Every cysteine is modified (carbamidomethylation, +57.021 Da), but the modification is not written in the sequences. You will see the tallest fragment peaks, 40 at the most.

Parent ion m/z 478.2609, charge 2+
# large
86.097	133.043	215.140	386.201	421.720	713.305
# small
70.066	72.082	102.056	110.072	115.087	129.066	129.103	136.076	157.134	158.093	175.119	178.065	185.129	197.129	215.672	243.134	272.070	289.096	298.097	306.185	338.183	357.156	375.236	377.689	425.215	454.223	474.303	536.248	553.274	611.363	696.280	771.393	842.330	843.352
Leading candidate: IACHVTVR
Conf.: 0.99
Mods: only the fixed ones; Chemical formula: C40H70N14O11S; Calculated monoisotopic mass: 954.5069 Da; Mass error: +0.3 ppm; Backbone bonds with an ion: 6 of 7; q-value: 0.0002; Protein's organism: Ectocarpus siliculosus; Residues whose order the peaks leave open: T6-V7
What each peak is: immonium L/I at 86.097 | immonium C(cam) at 133.043 | y7 2+ at 421.720 | y6 2+ at 386.201 | y5 at 611.363 | y1 at 175.119 | y5 2+ at 306.185 | y4 at 474.303 | y6 at 771.393 | a2 at 157.134 | y3 at 375.236 | b2 at 185.129 | immonium H at 110.072 | internal HVT at 338.183 | immonium V at 72.082 | y6-NH3 2+ at 377.689 | internal CH at 298.097 | y1-NH3 at 158.093

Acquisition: Organism(s): Ectocarpus siliculosus. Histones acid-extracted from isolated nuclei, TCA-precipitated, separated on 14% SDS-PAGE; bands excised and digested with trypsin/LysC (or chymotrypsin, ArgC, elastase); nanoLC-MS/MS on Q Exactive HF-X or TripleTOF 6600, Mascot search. Recorded for this sample: strain: Ec32; material: histones from isolated nuclei; extract: acid-extracted histones, SDS-PAGE gel band, protease digest. Proteolytic enzyme: trypsin. Fragmentation: HCD; instrument: Q Exactive HF-X.